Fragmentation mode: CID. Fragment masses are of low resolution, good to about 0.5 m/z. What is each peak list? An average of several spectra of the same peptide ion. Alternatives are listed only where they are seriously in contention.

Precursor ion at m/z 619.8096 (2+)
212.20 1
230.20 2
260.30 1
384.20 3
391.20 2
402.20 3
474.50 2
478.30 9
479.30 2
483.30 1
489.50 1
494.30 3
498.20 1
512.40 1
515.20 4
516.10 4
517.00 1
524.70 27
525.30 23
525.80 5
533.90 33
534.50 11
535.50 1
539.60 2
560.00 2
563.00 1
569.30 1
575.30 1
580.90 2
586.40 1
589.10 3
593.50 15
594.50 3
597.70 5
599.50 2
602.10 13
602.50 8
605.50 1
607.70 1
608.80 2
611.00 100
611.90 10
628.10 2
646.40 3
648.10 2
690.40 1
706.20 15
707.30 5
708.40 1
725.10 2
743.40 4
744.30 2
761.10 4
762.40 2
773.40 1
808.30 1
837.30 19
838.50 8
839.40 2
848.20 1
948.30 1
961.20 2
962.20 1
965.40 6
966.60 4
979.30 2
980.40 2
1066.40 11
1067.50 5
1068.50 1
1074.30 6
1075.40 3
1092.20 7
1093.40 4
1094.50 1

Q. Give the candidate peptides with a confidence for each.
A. TATQMLDSMIK, 99%

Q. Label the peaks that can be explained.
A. 384.20 b4-H2O; 402.20 b4; 478.30 y4; 479.30 y4 M+1; 515.20 b5-H2O; 524.70 y9-H2O(2+); 533.90 y9(2+); 611.00 p-H2O(2+); 646.40 b6; 706.20 y6; 707.30 y6 M+1; 743.40 b7-H2O; 761.10 b7; 837.30 y7; 965.40 y8; 966.60 y8 M+1; 979.30 b9; 1066.40 y9; 1067.50 y9 M+1; 1074.30 b10-H2O

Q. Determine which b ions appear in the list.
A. b4, b6, b7 and b9.